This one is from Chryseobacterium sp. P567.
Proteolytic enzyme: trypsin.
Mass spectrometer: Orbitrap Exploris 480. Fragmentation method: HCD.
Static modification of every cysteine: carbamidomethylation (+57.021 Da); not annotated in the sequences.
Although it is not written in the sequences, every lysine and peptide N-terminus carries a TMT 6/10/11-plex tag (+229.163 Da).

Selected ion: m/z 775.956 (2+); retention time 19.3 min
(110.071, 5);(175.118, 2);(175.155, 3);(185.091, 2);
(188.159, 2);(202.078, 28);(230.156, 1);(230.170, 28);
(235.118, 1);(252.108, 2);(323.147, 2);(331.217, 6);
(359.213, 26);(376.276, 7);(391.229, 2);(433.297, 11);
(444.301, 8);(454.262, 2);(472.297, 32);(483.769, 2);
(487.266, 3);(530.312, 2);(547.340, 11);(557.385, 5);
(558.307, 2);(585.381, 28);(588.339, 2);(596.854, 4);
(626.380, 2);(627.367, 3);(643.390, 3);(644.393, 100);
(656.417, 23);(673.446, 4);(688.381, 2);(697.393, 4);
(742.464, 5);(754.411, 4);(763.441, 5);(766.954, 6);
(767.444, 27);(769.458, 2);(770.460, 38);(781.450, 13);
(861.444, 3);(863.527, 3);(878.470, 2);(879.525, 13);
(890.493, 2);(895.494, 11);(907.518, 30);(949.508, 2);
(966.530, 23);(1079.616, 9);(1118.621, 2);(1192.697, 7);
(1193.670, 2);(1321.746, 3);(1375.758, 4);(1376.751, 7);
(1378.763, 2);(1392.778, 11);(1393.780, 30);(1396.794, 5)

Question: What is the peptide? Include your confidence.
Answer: ELIANHPNGK
Estimated probability: 99%
Competing matches: none

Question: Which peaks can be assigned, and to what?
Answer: 110.071 immonium H; 230.170 cleaved tag; 235.118 HP internal; 252.108 NH internal; 323.147 ANH internal; 331.217 a1; 359.213 b1; 376.276 y1; 391.229 y5(2+); 433.297 y2; 444.301 a2; 454.262 b6(2+); 472.297 b2; 483.769 y7(2+); 530.312 y3-NH3; 547.340 y3; 557.385 a3; 585.381 b3; 588.339 y9-NH3(2+); 596.854 y9(2+); 626.380 y4-H2O; 627.367 y4-NH3; 644.393 y4; 656.417 b4; 742.464 a5; 766.954 p-H2O(2+); 767.444 p-NH3(2+); 770.460 b5; 781.450 y5; 878.470 y6-NH3; 879.525 a6; 890.493 b6-NH3; 895.494 y6; 907.518 b6; 949.508 y7-NH3; 966.530 y7; 1079.616 y8; 1118.621 b8; 1192.697 y9